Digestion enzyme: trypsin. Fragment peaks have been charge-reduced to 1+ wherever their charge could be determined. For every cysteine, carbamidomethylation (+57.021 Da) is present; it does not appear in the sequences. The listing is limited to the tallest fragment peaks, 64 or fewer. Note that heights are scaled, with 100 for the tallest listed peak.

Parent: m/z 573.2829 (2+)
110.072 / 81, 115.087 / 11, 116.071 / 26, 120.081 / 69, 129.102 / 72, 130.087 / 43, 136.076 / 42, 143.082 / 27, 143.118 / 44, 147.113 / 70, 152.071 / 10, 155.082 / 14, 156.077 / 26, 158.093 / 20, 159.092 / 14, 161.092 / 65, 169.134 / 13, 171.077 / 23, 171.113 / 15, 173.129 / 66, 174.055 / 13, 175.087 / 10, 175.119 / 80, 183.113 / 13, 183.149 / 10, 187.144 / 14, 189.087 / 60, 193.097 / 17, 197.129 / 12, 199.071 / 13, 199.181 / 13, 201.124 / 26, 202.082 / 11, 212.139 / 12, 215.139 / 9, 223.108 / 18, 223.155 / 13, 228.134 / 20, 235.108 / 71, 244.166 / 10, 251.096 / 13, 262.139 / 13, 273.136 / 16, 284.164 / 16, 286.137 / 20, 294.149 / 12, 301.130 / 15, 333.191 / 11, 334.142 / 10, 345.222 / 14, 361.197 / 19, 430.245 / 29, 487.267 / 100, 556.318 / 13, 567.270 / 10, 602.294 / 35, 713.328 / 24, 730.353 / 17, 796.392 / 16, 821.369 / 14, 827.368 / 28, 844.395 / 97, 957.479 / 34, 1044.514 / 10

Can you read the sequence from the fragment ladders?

A neutral mass of 1144.551 Da follows from the precursor at m/z 573.2829 with charge 2+.

y-ion ladder, read starting at the C-terminus, from H2O plus a proton (19.018):
y1 147.113: +128.095 = K
y2 333.191: +186.078 = W
y3 430.245: +97.054 = P
y4 487.267: +57.022 = G
y5 602.294: +115.027 = D
y6 730.353: +128.059 = Q
y7 844.395: +114.042 = N
y8 957.479: +113.084 = L/I
y9 1044.514: +87.035 = S
The whole peptide (MH+) lies 101.04 above the last y ion, matching T

Peptide matched to the spectrum: TSINQDGPWK, computed mass 1144.551 Da. The ladders do not distinguish L from I.

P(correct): 99%
Labelled peaks: 129.102: y1-H2O, 130.087: y1-NH3, 147.113: y1, 159.092: imm(W), 161.092: a2, 171.077: b2-H2O, 189.087: b2, 284.164: b3-H2O, 333.191: y2, 430.245: y3, 487.267: y4, 602.294: y5, 713.328: y6-NH3, 730.353: y6, 827.368: y7-NH3, 844.395: y7, 957.479: y8, 1044.514: y9